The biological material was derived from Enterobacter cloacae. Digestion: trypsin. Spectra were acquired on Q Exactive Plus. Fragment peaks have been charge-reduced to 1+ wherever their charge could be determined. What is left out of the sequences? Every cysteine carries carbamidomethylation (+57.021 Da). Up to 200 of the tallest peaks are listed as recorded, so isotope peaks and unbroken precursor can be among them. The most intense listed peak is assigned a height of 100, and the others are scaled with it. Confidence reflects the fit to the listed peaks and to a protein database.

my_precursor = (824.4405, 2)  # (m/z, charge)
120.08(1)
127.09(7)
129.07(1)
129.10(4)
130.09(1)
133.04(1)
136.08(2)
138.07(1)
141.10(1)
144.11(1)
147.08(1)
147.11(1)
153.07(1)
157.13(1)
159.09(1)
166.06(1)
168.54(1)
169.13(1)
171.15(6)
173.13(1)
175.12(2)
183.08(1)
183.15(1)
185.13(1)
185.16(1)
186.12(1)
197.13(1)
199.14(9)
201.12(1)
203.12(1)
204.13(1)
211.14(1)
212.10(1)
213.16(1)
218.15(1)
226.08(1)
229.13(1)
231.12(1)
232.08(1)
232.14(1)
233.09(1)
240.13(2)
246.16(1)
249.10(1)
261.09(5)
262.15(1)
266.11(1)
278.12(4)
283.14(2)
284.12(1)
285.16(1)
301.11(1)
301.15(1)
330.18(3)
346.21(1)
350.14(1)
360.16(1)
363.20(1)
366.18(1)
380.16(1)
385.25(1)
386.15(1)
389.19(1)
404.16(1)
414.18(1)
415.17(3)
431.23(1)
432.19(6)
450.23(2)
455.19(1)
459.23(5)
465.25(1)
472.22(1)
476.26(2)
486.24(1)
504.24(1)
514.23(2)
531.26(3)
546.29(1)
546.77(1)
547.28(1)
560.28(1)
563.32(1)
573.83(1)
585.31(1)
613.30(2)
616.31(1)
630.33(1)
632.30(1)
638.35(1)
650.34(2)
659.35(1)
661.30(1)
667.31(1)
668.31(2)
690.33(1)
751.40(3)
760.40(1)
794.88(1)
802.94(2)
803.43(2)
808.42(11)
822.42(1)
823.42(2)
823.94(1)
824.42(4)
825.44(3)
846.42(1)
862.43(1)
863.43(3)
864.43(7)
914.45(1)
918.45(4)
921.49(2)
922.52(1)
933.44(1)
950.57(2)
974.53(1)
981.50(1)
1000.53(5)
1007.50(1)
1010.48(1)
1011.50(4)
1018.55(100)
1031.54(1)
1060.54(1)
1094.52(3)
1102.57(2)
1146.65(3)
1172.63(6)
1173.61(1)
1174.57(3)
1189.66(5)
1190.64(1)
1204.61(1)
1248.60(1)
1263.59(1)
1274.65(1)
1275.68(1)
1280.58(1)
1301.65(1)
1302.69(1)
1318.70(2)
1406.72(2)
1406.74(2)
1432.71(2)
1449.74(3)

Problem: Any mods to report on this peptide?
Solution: Yes, carbamylation on K5.

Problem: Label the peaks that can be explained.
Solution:
y1 +R: 175.12
y2 +S: 262.15
y3 +T: 363.20
y4 +S: 450.23
y5 +L: 563.32
y6 +S: 650.34
y7 +T: 751.40
y8 +G: 808.42
y10 +PL: 1018.55
y11 +K[Carbamyl]: 1189.66
y12 +E: 1318.70
y13 +M: 1449.74
b2 +VV: 199.14
b3 +M: 330.18
b4 +E: 459.23
b5 +K[Carbamyl]: 630.33
y5-NH3: 546.29
y11-NH3: 1172.63
y13-NH3: 1432.71
b5-NH3: 613.30
a2: 171.15
a4: 431.23
internal SL-CO: 173.13
internal PL-CO: 183.15
internal SL: 201.12
internal VM-CO: 203.12
internal PL: 211.14
internal VM: 231.12
internal ME-CO: 233.09
internal ME: 261.09
internal EK[Carbamyl]-H2O: 283.14
internal EK[Carbamyl]: 301.15
internal VME: 360.16
internal MEK[Carbamyl]-H2O: 414.18
internal MEK[Carbamyl]: 432.19
internal VMEK[Carbamyl]: 531.26

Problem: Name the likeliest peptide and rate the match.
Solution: {"VVMEK[Carbamyl]PLGTSLSTSR": "probable, 90%"}

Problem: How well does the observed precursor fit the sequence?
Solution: Computed m/z 824.4404, giving +0.2 ppm error.

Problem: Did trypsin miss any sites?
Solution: Missed sites: 0.

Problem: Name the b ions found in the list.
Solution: b2, b3, b4 and b5.